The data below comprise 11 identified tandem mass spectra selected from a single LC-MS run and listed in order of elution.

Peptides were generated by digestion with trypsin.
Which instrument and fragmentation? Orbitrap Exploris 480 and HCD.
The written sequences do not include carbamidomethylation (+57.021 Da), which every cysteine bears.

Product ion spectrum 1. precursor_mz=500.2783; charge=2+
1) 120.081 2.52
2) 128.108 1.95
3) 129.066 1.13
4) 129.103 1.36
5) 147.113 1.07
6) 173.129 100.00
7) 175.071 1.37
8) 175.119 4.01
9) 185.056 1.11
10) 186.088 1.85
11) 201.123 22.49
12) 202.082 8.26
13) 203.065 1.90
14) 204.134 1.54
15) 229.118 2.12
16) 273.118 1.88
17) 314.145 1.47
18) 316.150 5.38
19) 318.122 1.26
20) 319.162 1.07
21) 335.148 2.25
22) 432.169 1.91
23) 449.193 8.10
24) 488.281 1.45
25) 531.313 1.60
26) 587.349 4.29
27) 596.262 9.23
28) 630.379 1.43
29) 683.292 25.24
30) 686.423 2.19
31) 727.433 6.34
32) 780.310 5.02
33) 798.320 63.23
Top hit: SNAPVLVDGK (high)
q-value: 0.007
Species: Rhizobium johnstonii
Labelled peaks: {"129.103": "y1-18", "147.113": "y1", "185.056": "b2-17", "202.082": "b2", "204.134": "y2", "273.118": "b3", "319.162": "y3", "531.313": "y5", "630.379": "y6", "727.433": "y7"}
Probable second peptide in the scan: SLDSFNCR (2+, m/z 499.72): y1 175.119, b2 201.123, b3 316.150, y2 335.148, y3 449.193, y4 596.262, y5 683.292, y6 798.320

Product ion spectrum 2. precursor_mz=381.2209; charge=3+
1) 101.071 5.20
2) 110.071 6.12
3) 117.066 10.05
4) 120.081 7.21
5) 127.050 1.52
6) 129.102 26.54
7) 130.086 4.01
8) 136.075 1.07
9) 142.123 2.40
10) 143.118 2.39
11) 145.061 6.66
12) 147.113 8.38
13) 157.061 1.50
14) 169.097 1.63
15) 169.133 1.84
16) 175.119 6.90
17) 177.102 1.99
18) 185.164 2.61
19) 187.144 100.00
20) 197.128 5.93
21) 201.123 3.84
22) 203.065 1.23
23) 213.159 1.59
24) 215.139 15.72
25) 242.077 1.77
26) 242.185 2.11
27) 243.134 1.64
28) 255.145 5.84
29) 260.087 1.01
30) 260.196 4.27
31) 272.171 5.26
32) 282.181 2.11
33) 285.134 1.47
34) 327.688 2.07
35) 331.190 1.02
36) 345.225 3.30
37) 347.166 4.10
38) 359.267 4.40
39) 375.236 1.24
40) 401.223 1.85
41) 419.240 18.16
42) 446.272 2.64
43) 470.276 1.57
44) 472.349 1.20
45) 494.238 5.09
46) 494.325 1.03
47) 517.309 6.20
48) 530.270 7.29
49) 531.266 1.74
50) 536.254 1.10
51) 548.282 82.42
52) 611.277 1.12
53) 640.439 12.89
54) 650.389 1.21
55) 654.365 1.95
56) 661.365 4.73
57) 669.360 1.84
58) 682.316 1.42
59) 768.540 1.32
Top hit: QLVFHAASLR (high)
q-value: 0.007
Labelled peaks: {"101.071": "a1", "110.071": "Imm-H", "120.081": "Imm-F", "175.119": "y1", "327.688": "y6^2", "375.236": "y3", "401.223": "y7^2", "446.272": "y4", "470.276": "b4-18", "517.309": "y5", "654.365": "y6"}
Probable second peptide in the scan: GSDLKPAIVIK (3+, m/z 380.90): b2 145.061, y1 147.113, b3 260.087, y2 260.196, y3 359.267, y4 472.349, y6 640.439, b7 669.360

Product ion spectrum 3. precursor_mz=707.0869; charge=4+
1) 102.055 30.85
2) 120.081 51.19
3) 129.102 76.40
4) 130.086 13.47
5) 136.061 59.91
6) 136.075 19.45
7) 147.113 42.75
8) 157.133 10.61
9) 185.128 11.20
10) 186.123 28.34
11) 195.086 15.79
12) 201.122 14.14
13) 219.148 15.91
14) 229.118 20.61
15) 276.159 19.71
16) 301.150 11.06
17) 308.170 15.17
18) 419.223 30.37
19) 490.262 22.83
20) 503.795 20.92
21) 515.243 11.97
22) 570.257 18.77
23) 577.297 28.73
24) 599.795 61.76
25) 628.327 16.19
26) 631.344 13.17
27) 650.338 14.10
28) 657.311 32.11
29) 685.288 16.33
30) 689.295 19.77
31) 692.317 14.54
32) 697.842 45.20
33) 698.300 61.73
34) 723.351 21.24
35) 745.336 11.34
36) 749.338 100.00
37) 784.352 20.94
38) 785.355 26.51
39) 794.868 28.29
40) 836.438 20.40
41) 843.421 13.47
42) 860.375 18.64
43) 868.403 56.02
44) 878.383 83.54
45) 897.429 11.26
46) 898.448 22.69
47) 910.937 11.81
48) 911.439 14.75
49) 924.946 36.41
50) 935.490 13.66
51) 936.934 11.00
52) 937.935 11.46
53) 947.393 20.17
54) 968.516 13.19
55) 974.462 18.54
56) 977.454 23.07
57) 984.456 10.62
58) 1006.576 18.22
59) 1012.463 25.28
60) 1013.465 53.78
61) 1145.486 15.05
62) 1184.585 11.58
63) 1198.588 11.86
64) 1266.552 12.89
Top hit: LADCSERDPTKSEVFLVEGDSAGGSAK (very high)
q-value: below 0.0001
Labelled peaks: {"102.055": "Imm-E", "120.081": "Imm-F", "129.102": "y1-18", "130.086": "y1-17", "147.113": "y1", "157.133": "a2", "185.128": "b2", "201.122": "y2-17", "419.223": "y5", "490.262": "y6", "577.297": "y7", "692.317": "y8", "745.336": "b13^2", "749.338": "y9", "794.868": "b14^2", "860.375": "y10-18", "868.403": "b15^2", "878.383": "y10", "924.946": "b16^2", "947.393": "b8", "974.462": "b17^2", "977.454": "y11", "1145.486": "b10"}
Probable second peptide in the scan: VDGKDIVDMYEK (2+, m/z 706.34): b5 515.243, y4 570.257, b6 628.327, y5 685.288, y6 784.352, y8 1012.463

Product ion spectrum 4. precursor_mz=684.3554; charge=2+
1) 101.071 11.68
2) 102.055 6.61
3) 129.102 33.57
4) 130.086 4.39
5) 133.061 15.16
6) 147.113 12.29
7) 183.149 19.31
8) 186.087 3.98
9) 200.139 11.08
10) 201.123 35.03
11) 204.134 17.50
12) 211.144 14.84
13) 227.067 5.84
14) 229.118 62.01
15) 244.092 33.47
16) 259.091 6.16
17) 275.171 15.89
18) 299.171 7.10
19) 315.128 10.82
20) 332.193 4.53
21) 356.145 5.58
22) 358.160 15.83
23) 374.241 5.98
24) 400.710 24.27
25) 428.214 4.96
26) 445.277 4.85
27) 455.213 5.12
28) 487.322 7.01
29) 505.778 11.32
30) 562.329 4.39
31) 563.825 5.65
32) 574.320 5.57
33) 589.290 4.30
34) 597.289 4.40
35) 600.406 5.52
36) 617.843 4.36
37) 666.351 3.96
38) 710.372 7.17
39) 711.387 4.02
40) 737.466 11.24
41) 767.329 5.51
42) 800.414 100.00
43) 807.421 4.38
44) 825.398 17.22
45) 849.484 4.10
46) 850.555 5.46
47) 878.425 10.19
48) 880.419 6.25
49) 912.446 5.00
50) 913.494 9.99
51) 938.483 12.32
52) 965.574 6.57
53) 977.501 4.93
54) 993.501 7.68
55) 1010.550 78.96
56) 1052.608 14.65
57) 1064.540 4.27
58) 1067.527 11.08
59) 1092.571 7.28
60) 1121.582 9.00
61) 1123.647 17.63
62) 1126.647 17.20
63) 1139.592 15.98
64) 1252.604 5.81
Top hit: VEEPLPEELQGK (very high)
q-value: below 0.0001
Labelled peaks: {"101.071": "Imm-Q", "102.055": "Imm-E", "129.102": "y1-18", "130.086": "y1-17", "147.113": "y1", "183.149": "internal PL-28", "186.087": "internal QG", "201.123": "a2", "204.134": "y2", "211.144": "internal PL", "229.118": "b2", "259.091": "internal EE", "332.193": "y3", "356.145": "internal EEP", "358.160": "b3", "400.710": "y7^2", "445.277": "y4", "455.213": "b4", "505.778": "y9^2", "574.320": "y5", "597.289": "internal PEELQ", "800.414": "y7", "913.494": "y8", "1010.550": "y9", "1121.582": "y10-18", "1139.592": "y10"}
Probable second peptide in the scan: LGQEIDGETYLK (2+, m/z 683.35): b3 299.171, b4 428.214, y6 710.372, y7 825.398, y8 938.483, y9 1067.527, y11 1252.604

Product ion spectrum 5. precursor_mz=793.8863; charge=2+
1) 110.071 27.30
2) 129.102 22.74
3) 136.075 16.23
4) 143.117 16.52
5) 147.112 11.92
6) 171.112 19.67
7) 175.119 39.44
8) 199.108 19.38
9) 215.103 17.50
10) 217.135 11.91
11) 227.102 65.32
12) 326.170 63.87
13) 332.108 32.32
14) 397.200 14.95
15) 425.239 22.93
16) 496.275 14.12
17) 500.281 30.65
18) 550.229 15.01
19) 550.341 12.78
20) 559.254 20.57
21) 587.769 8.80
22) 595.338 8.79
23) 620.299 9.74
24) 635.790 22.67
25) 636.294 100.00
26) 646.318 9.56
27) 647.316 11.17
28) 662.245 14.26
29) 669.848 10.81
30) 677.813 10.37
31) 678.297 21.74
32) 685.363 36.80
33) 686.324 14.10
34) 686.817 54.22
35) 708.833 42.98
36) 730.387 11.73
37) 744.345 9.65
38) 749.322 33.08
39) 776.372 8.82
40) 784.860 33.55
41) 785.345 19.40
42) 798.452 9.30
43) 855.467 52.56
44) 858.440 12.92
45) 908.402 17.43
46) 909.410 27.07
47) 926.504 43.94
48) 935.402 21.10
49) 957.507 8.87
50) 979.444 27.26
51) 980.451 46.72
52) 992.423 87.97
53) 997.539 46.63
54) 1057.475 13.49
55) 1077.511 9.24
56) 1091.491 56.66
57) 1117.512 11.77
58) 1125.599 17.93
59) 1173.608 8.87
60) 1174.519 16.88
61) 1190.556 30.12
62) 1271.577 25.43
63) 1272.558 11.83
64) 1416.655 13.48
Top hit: VAPEVVGWAQCQDK (very high)
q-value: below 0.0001
Labelled peaks: {"129.102": "y1-18", "143.117": "a2", "147.112": "y1", "171.112": "b2", "326.170": "internal PEV", "425.239": "internal PEVV", "496.275": "b5", "550.229": "y4", "595.338": "b6", "708.833": "y12^2", "744.345": "y13^2", "749.322": "y6", "935.402": "y7", "992.423": "y8", "1091.491": "y9", "1190.556": "y10", "1416.655": "y12"}
Probable second peptide in the scan: DTDMQAAGLGQPIDR (2+, m/z 794.38): y1 175.119, b3 332.108, y4 500.281, b6 662.245, y6 685.363, y8 855.467, y9 926.504, y10 997.539, y11 1125.599

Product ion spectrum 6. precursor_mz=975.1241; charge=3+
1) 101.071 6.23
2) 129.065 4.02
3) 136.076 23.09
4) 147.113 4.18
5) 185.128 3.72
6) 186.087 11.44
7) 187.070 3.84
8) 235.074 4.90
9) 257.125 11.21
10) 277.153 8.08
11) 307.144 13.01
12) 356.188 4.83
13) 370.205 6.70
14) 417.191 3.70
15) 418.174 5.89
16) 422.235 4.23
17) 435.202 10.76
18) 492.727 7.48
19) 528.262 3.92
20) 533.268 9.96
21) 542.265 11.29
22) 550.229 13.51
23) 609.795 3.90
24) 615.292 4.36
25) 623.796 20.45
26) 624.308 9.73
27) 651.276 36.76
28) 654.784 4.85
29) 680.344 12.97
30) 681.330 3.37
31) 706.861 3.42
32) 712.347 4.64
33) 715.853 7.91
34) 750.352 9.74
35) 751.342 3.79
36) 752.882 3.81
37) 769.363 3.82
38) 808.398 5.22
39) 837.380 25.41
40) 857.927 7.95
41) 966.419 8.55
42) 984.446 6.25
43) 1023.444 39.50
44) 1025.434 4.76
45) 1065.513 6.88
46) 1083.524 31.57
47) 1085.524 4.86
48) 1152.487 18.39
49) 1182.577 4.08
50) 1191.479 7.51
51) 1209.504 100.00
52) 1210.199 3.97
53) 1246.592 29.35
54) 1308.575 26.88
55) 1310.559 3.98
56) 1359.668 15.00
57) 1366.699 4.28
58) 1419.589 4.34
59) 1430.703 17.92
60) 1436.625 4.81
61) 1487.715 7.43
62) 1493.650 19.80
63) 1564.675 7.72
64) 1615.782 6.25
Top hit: M(+15.99)SGAVIHGNTVYLAGQVGEGESVTDQCK (very high)
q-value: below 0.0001
Labelled peaks: {"101.071": "Imm-Q", "129.065": "internal GA", "136.076": "Imm-Y", "147.113": "y1", "185.128": "internal LA", "186.087": "internal GQ", "187.070": "internal GE", "235.074": "b2", "257.125": "internal AGQ", "277.153": "internal YL", "307.144": "y2", "370.205": "internal LAGQ", "417.191": "y3-18", "418.174": "y3-17", "435.202": "y3", "492.727": "b10^2", "533.268": "b11-18^2", "542.265": "b11^2", "550.229": "y4", "615.292": "b12-17^2", "623.796": "b12^2", "651.276": "y5", "654.784": "y12^2", "680.344": "b13^2", "706.861": "b14-18^2", "712.347": "b7", "715.853": "b14^2", "750.352": "y6", "751.342": "b8-18", "769.363": "b8", "808.398": "b16^2", "837.380": "y7", "857.927": "b17^2", "966.419": "y8", "984.446": "b10", "1023.444": "y9", "1065.513": "b11-18", "1083.524": "b11", "1152.487": "y10", "1191.479": "y11-18", "1209.504": "y11", "1246.592": "b12", "1308.575": "y12", "1359.668": "b13", "1419.589": "y13-17", "1430.703": "b14", "1436.625": "y13", "1487.715": "b15", "1493.650": "y14", "1564.675": "y15", "1615.782": "b16"}

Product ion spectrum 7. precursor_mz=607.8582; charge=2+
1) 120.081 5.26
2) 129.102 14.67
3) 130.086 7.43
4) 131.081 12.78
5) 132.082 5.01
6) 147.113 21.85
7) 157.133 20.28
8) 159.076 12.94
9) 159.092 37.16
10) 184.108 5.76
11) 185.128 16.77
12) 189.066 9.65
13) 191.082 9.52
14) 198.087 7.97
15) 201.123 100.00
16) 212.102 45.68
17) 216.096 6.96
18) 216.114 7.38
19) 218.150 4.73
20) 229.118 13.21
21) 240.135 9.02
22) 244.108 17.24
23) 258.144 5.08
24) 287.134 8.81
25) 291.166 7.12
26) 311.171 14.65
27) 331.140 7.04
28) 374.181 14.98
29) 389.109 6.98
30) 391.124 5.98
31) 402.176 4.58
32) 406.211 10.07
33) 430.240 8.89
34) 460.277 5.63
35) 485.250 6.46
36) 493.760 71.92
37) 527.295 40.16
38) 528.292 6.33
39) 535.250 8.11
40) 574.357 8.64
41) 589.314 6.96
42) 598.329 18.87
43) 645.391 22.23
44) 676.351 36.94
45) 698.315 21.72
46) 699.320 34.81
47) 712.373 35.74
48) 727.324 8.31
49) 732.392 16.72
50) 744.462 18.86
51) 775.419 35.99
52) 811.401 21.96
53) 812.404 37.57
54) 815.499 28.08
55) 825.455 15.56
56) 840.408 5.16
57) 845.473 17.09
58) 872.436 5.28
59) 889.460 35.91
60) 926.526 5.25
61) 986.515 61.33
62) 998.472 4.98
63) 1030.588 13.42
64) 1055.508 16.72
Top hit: LASQAVAALVGSK (high)
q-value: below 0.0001
Labelled peaks: {"129.102": "y1-18", "130.086": "y1-17", "147.113": "y1", "157.133": "a2", "185.128": "b2", "291.166": "y3", "574.357": "y6", "645.391": "y7", "744.462": "y8", "815.499": "y9", "926.526": "y10-17", "1030.588": "y11"}
Probable second peptide in the scan: ASGWLYEGMAK (2+, m/z 606.79): b2 159.076, b3 216.096, y2 218.150, b4 402.176, y4 406.211, y5 535.250, y6 698.315, y7 811.401

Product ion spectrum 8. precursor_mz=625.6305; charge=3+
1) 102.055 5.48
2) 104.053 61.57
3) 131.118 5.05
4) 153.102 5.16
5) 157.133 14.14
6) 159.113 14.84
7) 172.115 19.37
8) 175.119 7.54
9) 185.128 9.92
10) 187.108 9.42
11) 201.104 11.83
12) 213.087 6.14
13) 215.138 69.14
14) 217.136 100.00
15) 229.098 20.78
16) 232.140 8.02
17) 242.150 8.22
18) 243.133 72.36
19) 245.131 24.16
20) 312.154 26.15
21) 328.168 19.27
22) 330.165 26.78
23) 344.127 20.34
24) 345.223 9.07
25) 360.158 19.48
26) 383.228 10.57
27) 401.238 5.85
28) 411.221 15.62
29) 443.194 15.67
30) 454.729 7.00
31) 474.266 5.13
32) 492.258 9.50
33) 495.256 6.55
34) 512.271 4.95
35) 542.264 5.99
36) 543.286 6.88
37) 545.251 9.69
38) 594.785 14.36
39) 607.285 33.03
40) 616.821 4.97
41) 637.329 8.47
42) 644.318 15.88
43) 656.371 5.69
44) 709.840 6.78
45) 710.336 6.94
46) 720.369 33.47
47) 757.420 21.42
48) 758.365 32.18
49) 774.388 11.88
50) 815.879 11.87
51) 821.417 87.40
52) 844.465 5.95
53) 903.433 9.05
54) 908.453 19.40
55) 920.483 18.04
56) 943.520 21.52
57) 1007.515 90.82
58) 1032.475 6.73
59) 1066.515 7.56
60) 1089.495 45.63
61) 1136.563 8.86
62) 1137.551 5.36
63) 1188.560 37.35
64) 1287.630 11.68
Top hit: MLDPMVVGEEHYEVAR (very high)
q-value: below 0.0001
Labelled peaks: {"102.055": "Imm-E", "104.053": "Imm-M", "175.119": "y1", "217.136": "a2", "245.131": "b2", "328.168": "internal PMV", "344.127": "internal DPM", "345.223": "y3", "360.158": "b3", "443.194": "internal DPMV", "474.266": "y4", "545.251": "y9^2", "594.785": "y10^2", "637.329": "y5", "644.318": "y11^2", "709.840": "y12^2", "710.336": "y12^2+i", "758.365": "y13^2", "774.388": "y6", "815.879": "y14^2", "903.433": "y7", "1032.475": "y8", "1089.495": "y9", "1188.560": "y10", "1287.630": "y11"}
Probable second peptide in the scan: LESVTLDM(+15.99)LGR (2+, m/z 625.33): y2 232.140, b2 243.133, b3 330.165, y4 492.258, y5 607.285, y6 720.369, y7 821.417, y8 920.483, y9 1007.515, y10 1136.563

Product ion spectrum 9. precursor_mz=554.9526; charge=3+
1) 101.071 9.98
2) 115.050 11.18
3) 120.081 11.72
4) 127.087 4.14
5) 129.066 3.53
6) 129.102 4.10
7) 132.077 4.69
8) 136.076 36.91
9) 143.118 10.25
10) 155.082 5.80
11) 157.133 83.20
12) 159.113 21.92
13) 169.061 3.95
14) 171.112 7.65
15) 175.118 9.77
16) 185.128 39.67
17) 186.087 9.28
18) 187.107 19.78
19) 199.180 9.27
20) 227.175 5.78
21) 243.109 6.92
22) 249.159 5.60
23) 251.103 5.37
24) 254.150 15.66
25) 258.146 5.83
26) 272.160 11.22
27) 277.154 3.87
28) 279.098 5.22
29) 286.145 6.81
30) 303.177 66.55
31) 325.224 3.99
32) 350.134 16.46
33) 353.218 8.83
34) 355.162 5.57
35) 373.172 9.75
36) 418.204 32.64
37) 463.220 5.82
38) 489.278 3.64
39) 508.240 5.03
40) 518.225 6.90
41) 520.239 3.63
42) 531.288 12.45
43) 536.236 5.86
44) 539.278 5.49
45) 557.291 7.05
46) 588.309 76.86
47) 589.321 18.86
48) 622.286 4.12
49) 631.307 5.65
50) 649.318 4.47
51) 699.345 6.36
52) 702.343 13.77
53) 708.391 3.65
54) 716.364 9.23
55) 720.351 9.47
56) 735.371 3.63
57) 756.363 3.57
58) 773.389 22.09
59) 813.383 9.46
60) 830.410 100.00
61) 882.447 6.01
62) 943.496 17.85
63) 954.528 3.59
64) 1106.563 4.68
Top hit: ALSVADYLGGQGIDQR (very high)
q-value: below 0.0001
Labelled peaks: {"101.071": "Imm-Q", "115.050": "internal GG", "136.076": "Imm-Y", "143.118": "internal VA-28", "157.133": "a2", "159.113": "internal SV-28", "171.112": "internal VA", "175.118": "y1", "185.128": "b2", "186.087": "internal GQ", "187.107": "internal SV", "243.109": "internal GGQ", "249.159": "internal YL-28", "251.103": "internal DY-28", "254.150": "b3-18", "258.146": "internal SVA", "272.160": "b3", "277.154": "internal YL", "279.098": "internal DY", "286.145": "y5-17^2", "303.177": "y2", "350.134": "internal ADY", "353.218": "b4-18", "373.172": "internal SVAD", "418.204": "y3", "463.220": "internal ADYL", "531.288": "y4", "539.278": "b6-18", "557.291": "b6", "588.309": "y5", "699.345": "y6-17", "702.343": "b7-18", "716.364": "y6", "720.351": "b7", "756.363": "y7-17", "773.389": "y7", "813.383": "y8-17", "830.410": "y8", "943.496": "y9", "1106.563": "y10"}

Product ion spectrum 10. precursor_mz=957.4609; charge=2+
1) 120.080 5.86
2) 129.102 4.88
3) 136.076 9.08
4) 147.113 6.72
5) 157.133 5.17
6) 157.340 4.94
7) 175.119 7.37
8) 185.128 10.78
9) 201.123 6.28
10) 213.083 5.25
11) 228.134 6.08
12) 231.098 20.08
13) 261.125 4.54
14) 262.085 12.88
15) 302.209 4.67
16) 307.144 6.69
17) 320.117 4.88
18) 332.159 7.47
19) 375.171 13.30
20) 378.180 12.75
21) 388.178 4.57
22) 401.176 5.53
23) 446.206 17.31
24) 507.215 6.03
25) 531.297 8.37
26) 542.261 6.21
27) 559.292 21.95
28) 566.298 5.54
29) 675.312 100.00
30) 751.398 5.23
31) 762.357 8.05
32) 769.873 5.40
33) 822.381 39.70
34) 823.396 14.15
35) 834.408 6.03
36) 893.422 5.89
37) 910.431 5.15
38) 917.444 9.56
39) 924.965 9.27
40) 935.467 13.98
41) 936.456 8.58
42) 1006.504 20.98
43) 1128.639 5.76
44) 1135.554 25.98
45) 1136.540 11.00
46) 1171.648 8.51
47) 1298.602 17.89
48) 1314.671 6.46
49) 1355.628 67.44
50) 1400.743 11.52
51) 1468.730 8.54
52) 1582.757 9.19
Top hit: ALM(+15.99)NLGYEALFPAEACK (very high)
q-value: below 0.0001
Labelled peaks: {"120.080": "Imm-F", "129.102": "y1-18", "136.076": "Imm-Y", "147.113": "y1", "157.133": "a2", "185.128": "b2", "228.134": "internal NL", "261.125": "internal LM(+15.99)", "262.085": "internal M(+15.99)N", "307.144": "y2", "332.159": "b3", "375.171": "internal LM(+15.99)N", "378.180": "y3", "446.206": "b4", "531.297": "a5", "542.261": "b5-17", "559.292": "b5", "675.312": "y6", "762.357": "b7-17", "822.381": "y7", "917.444": "y8-18", "935.467": "y8", "1006.504": "y9", "1135.554": "y10", "1298.602": "y11", "1355.628": "y12", "1468.730": "y13", "1582.757": "y14"}

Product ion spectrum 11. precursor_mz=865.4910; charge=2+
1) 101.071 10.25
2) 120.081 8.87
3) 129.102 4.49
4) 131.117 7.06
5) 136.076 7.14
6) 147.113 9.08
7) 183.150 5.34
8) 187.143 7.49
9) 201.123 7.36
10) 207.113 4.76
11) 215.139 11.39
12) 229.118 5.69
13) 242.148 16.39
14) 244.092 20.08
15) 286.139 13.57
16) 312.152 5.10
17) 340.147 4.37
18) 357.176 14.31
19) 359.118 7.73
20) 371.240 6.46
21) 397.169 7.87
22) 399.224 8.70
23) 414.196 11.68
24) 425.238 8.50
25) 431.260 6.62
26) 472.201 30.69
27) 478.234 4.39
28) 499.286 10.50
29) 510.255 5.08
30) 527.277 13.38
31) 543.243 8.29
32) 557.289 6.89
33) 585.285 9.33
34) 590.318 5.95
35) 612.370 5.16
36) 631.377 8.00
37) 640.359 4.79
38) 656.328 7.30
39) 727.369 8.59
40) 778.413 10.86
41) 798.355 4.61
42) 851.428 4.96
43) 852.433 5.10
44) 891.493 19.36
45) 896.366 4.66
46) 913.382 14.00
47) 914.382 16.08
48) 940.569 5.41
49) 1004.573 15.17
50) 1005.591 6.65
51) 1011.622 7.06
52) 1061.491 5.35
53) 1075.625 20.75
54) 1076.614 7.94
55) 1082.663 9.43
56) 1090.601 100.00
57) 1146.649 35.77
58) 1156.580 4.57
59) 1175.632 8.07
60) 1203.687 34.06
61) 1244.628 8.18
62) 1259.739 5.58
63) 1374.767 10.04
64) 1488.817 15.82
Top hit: LQDGILPFSGLAFPVR (high)
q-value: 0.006
Labelled peaks: {"101.071": "Imm-Q", "120.081": "Imm-F", "242.148": "b2", "286.139": "internal DGI", "340.147": "b3-17", "357.176": "b3", "371.240": "y3", "397.169": "b4-17", "399.224": "internal DGIL", "414.196": "b4", "499.286": "a5", "510.255": "b5-17", "527.277": "b5", "612.370": "a6", "640.359": "b6", "1090.601": "y10", "1203.687": "y11", "1488.817": "y14"}